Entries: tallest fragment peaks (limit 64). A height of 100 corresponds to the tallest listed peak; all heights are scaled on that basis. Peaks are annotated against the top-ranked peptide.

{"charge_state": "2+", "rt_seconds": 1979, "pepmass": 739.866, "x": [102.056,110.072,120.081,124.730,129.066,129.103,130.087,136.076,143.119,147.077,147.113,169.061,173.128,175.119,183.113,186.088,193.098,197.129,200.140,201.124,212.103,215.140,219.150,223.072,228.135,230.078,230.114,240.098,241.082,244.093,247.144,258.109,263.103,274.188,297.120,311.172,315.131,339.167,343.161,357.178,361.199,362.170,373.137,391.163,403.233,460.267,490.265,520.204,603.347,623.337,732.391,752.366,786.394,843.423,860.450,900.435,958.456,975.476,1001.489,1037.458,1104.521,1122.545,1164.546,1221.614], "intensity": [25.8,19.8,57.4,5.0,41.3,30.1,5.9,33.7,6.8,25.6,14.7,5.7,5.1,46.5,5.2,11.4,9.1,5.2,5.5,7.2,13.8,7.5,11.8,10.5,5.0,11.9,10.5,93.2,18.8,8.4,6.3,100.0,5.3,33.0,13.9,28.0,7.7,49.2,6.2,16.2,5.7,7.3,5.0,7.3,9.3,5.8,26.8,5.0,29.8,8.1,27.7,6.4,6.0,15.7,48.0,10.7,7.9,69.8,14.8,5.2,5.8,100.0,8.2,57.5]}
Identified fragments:
* 175.119 = y1 +R
* 274.188 = y2 +V
* 403.233 = y3 +E
* 490.265 = y4 +S
* 603.347 = y5 +L
* 732.391 = y6 +E
* 860.450 = y7 +Q
* 975.476 = y8 +D
* 1122.545 = y9 +F
* 1221.614 = y10 +V
* 258.109 = b2 +EQ
* 357.178 = b3 +V
* 843.423 = y7-NH3
* 958.456 = y8-NH3
* 240.098 = b2-H2O
* 241.082 = b2-NH3
* 339.167 = b3-H2O
* 102.056 = a1
* 230.114 = a2
* 173.128 = internal-LS-CO
* 183.113 = internal-LS-H2O
* 200.140 = internal-QV-CO
* 201.124 = internal-LS
* 219.150 = internal-VF-CO
* 228.135 = internal-QV
* 244.093 = internal-DQ
* 247.144 = internal-VF
* 263.103 = internal-FD
* 362.170 = internal-VFD
* 373.137 = internal-DQE
* 391.163 = internal-FDQ
* 520.204 = internal-FDQE
* 120.081 = immonium F
Peptide call: EQVFDQELSEVR
How sure: confident, 99%
Theoretical neutral mass: 1477.7049 Da; Backbone bonds with an ion: 10 of 11; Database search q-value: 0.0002

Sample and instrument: Digestion enzyme: trypsin. Measured on Q Exactive HF.